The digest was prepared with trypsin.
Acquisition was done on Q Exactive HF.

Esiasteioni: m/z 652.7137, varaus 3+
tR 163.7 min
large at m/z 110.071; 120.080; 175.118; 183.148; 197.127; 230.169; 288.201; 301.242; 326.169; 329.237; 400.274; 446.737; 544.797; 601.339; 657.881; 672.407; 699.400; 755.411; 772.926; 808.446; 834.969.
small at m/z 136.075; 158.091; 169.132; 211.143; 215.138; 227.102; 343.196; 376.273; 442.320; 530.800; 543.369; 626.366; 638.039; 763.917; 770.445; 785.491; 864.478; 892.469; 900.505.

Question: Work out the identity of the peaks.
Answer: y1 (175.12), y2 (288.20), b1 (329.24), b2 (442.32), b3 (543.37), b4 (672.41), b5 (785.49), b12++ (770.45), b13++ (834.97), y1-NH3 (158.09), a1 (301.24), intact tag (230.17)

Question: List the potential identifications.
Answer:
* [TMT6plex]-VLTEIIASRTPEELR	99%

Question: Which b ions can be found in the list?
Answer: b1, b2, b3, b4, b5, b12 and b13.